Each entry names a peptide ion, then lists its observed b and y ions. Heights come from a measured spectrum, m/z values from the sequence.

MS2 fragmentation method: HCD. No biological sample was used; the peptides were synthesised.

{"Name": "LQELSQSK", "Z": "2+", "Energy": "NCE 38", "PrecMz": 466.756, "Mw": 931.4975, "peak_list": {"147.113": [309, "y1"], "225.121": [424, "y4^2"], "234.145": [881, "y2"], "242.150": [484, "b2"], "362.203": [275, "y3"], "371.193": [160, "b3"], "449.235": [999, "y4"], "562.320": [545, "y5"], "691.362": [883, "y6"], "819.421": [174, "y7"]}}

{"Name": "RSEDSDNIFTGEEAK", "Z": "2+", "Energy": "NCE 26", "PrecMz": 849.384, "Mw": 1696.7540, "peak_list": {"147.113": [396, "y1"], "218.150": [897, "y2"], "347.193": [320, "y3"], "373.183": [78, "b3"], "476.235": [73, "y4"], "488.210": [999, "b4"], "533.257": [457, "y5"], "634.304": [469, "y6"], "690.269": [697, "b6"], "740.813": [159, "b13^2"], "776.332": [71, "b14^2"], "781.373": [582, "y7"], "804.312": [239, "b7"], "917.396": [738, "b8"], "1008.500": [567, "y9"], "1064.464": [680, "b9"], "1165.512": [340, "b10"], "1210.559": [637, "y11"], "1222.533": [183, "b11"], "1325.586": [65, "y12"], "1351.576": [273, "b12"], "1480.619": [495, "b13"], "1551.656": [235, "b14"]}}

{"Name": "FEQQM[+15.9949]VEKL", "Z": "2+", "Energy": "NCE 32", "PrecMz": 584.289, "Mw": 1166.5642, "peak_list": {"132.102": [129, "y1"], "260.197": [999, "y2"], "277.118": [969, "b2"], "382.205": [145, "y6^2"], "389.239": [398, "y3"], "405.177": [255, "b3"], "446.234": [87, "y7^2"], "488.308": [336, "y4"], "510.755": [18, "y8^2"], "533.235": [172, "b4"], "635.343": [405, "y5"], "680.271": [222, "b5"], "763.402": [456, "y6"], "779.339": [133, "b6"], "891.460": [813, "y7"], "908.382": [106, "b7"], "1020.503": [389, "y8"]}}

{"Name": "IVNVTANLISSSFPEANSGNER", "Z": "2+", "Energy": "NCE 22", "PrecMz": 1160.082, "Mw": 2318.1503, "peak_list": {"175.119": [59, "y1"], "327.203": [116, "b3"], "426.271": [70, "b4"], "527.319": [68, "b5"], "562.258": [144, "y5"], "598.356": [75, "b6"], "676.301": [101, "y6"], "712.399": [129, "b7"], "747.338": [129, "y7"], "825.483": [423, "b8"], "938.567": [412, "b9"], "973.433": [999, "y9"], "1025.599": [176, "b10"], "1120.502": [440, "y10"], "1207.534": [241, "y11"], "1294.566": [262, "y12"], "1346.731": [124, "b13"], "1381.598": [619, "y13"], "1494.682": [317, "y14"], "1607.766": [97, "y15"], "1721.809": [175, "y16"], "1893.894": [73, "y18"]}}

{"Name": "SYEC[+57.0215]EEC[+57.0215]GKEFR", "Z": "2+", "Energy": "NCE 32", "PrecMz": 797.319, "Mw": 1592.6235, "peak_list": {"175.119": [300, "y1"], "251.103": [707, "b2"], "322.187": [552, "y2"], "380.145": [314, "b3"], "451.230": [217, "y3"], "607.750": [549, "y9^2"], "636.346": [439, "y5"], "672.271": [415, "y10^2"], "753.803": [288, "y11^2"], "796.377": [767, "y6"], "925.420": [999, "y7"], "1054.462": [691, "y8"], "1214.493": [764, "y9"], "1343.536": [610, "y10"]}}

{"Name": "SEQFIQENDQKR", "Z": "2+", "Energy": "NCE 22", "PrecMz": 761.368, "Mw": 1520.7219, "peak_list": {"175.119": [229, "y1"], "217.082": [129, "b2"], "303.214": [109, "y2"], "345.140": [417, "b3"], "431.272": [301, "y3"], "492.209": [630, "b4"], "515.767": [55, "y8^2"], "546.299": [69, "y4"], "589.302": [326, "y9^2"], "605.293": [393, "b5"], "653.331": [991, "y10^2"], "660.342": [288, "y5"], "717.852": [59, "y11^2"], "733.352": [108, "b6"], "789.385": [429, "y6"], "862.394": [123, "b7"], "917.444": [999, "y7"], "976.437": [32, "b8"], "1030.528": [472, "y8"], "1091.464": [87, "b9"], "1177.596": [290, "y9"], "1219.523": [31, "b10"], "1305.655": [36, "y10"], "1347.618": [92, "b11"]}}

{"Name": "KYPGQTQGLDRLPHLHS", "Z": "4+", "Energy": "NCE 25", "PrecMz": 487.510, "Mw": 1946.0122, "peak_list": {"106.050": [42, "y1"], "243.109": [46, "y2"], "287.168": [17, "y7^3"], "287.653": [49, "b5^2"], "292.166": [93, "b2"], "338.177": [54, "b6^2"], "382.212": [32, "y10^3"], "402.206": [32, "b7^2"], "424.898": [29, "y11^3"], "430.248": [14, "y7^2"], "430.717": [16, "b8^2"], "446.240": [39, "b4"], "453.246": [16, "b12^3"], "458.581": [103, "y12^3"], "487.762": [999, "y8^2"], "544.304": [43, "y9^2"], "552.625": [389, "y15^3"], "572.815": [655, "y10^2"], "574.298": [99, "b5"], "590.305": [18, "y5"], "606.980": [66, "y16^3"], "614.664": [13, "b16^3"], "636.844": [208, "y11^2"], "675.346": [29, "b6"], "679.365": [12, "b12^2"], "687.368": [144, "y12^2"], "779.908": [15, "y14^2"], "803.405": [12, "b7"], "860.426": [10, "b8"]}}

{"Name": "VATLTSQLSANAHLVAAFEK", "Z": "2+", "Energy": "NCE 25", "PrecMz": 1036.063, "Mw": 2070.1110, "peak_list": {"147.113": [121, "y1"], "171.113": [102, "b2"], "272.160": [133, "b3"], "276.155": [133, "y2"], "385.245": [118, "b4"], "423.224": [210, "y3"], "494.261": [220, "y4"], "565.298": [303, "y5"], "664.366": [160, "y6"], "777.451": [109, "y7"], "793.420": [129, "y15^2"], "814.467": [226, "b8"], "843.944": [296, "y16^2"], "900.486": [254, "y17^2"], "914.509": [358, "y8"], "951.010": [356, "y18^2"], "985.547": [116, "y9"], "986.529": [111, "y19^2"], "1099.589": [378, "y10"], "1157.616": [167, "b12"], "1170.627": [361, "y11"], "1257.659": [999, "y12"], "1294.675": [126, "b13"], "1370.743": [466, "y13"], "1407.759": [146, "b14"], "1498.801": [111, "y14"], "1506.828": [369, "b15"], "1577.865": [117, "b16"], "1585.833": [308, "y15"], "1648.902": [181, "b17"], "1686.881": [124, "y16"]}}

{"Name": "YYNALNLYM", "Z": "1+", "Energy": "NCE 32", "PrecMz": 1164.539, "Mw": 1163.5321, "peak_list": {"313.122": [204, "y2"], "327.134": [540, "b2"], "441.177": [999, "b3"], "512.214": [818, "b4"], "625.298": [252, "b5"], "739.341": [346, "b6"], "852.425": [263, "b7"]}}

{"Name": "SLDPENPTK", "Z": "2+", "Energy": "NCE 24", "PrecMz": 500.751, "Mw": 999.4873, "peak_list": {"147.113": [17, "y1"], "201.123": [540, "b2"], "248.160": [6, "y2"], "316.150": [435, "b3"], "343.179": [151, "y6^2"], "345.213": [58, "y3"], "400.693": [234, "y7^2"], "413.203": [4, "b4"], "457.235": [12, "y8^2"], "459.256": [43, "y4"], "542.246": [4, "b5"], "588.299": [29, "y5"], "656.289": [12, "b6"], "685.352": [950, "y6"], "753.341": [3, "b7"], "800.378": [999, "y7"], "854.389": [3, "b8"], "913.463": [5, "y8"]}}

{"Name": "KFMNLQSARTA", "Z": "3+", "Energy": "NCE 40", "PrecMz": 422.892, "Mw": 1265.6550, "peak_list": {"191.103": [96, "y2"], "276.171": [65, "b2"], "347.204": [141, "y3"], "407.211": [129, "b3"], "418.241": [231, "y4"], "425.218": [18, "b7^2"], "505.273": [999, "y5"], "521.254": [130, "b4"], "589.311": [31, "b10^2"], "633.331": [207, "y6"], "634.338": [123, "b5"]}}

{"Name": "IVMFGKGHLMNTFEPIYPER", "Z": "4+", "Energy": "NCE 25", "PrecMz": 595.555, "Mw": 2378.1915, "peak_list": {"175.119": [70, "y1"], "201.111": [37, "y3^2"], "213.160": [256, "b2"], "282.642": [151, "y4^2"], "304.162": [20, "y2"], "344.200": [69, "b3"], "387.711": [912, "y6^2"], "401.214": [642, "y3"], "443.898": [46, "b12^3"], "452.232": [22, "y7^2"], "491.269": [37, "b4"], "535.935": [51, "b14^3"], "564.278": [999, "y4"], "568.612": [28, "y14^3"], "614.820": [80, "b11^2"], "633.312": [48, "y10^2"], "665.344": [371, "b12^2"], "677.362": [205, "y5"], "738.878": [165, "b13^2"], "774.414": [719, "y6"], "803.399": [888, "b14^2"], "851.926": [93, "b15^2"], "852.414": [100, "y14^2"], "903.457": [68, "y7"], "908.468": [106, "b16^2"]}}

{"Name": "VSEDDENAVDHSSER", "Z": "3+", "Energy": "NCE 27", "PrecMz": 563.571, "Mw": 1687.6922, "peak_list": {"175.119": [12, "y1"], "187.108": [120, "b2"], "304.162": [3, "y2"], "308.146": [11, "y5^2"], "365.659": [11, "y6^2"], "391.194": [12, "y3"], "415.194": [18, "y7^2"], "431.177": [4, "b4"], "450.712": [23, "y8^2"], "478.226": [36, "y4"], "507.734": [52, "y9^2"], "546.204": [3, "b5"], "572.255": [65, "y10^2"], "615.284": [48, "y5"], "629.768": [126, "y11^2"], "687.282": [320, "y12^2"], "730.311": [103, "y6"], "751.803": [531, "y13^2"], "795.319": [999, "y14^2"], "829.380": [63, "y7"], "860.327": [9, "b8"], "900.417": [30, "y8"], "1014.460": [26, "y9"], "1143.503": [3, "y10"], "1258.529": [3, "y11"], "1373.556": [3, "y12"]}}